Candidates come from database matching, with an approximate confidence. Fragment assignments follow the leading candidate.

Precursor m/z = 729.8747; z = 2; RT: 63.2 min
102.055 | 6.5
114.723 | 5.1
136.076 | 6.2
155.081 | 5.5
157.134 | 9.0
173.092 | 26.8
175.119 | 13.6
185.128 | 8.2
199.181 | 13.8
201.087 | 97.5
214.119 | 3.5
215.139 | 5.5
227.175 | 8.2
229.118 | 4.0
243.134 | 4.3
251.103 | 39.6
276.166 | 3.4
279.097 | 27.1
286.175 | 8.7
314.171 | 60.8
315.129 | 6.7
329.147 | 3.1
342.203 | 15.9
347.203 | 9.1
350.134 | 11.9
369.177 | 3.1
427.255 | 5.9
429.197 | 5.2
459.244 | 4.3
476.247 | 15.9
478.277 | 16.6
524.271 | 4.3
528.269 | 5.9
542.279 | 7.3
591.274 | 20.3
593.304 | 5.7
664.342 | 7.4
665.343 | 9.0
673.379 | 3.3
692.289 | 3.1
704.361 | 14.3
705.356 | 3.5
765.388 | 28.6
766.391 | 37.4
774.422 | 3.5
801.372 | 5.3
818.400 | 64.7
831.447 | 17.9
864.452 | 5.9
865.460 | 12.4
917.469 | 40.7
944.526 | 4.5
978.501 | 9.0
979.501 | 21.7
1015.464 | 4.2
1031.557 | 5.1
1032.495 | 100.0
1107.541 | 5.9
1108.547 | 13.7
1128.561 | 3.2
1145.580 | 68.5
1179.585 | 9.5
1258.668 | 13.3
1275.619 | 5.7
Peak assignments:
mz,ion
175.119,y1 +R
276.166,y2 +T
347.203,y3 +A
476.247,y4 +E
591.274,y5 +D
704.361,y6 +L
818.400,y7 +N
917.469,y8 +V
1032.495,y9 +D
1145.580,y10 +L
1258.668,y11 +I
201.087,b2 +AE
314.171,b3 +I
427.255,b4 +L
542.279,b5 +D
801.372,y7-NH3
1015.464,y9-NH3
1128.561,y10-NH3
524.271,b5-H2O
173.092,a2
286.175,a3
199.181,IL-CO internal
214.119,VN internal
215.139,EI-CO internal
227.175,IL internal
229.118,LD internal
243.134,EI internal
329.147,DVN internal
342.203,ILD internal
429.197,LDEA internal
102.055,Imm-E
Interpretation: AEILDVNLDEATR - near certain
Mods: none | Molecular formula: C61H103N17O24 | Mass error: -0.9 ppm | Explained intensity: 65% | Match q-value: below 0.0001 | Protein match: SPFH domain, Band 7 family protein (Pden_0057, A1AY30) | Position in protein: 167-179
Likely co-fragmented peptide: DYAENVTADFGVR/2 at m/z 728.84, with b2 279.097, b3 350.134, y4 478.277, y5 593.304, y6 664.342, b6 692.289, y7 765.388, y8 864.452, y9 978.501, y10 1107.541

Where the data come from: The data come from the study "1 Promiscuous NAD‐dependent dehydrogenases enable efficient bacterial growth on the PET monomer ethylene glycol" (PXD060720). Source organism: Paracoccus denitrificans SD1. Experimental condition: material: cells. The protease here was trypsin. Setup: Orbitrap Exploris 480, HCD.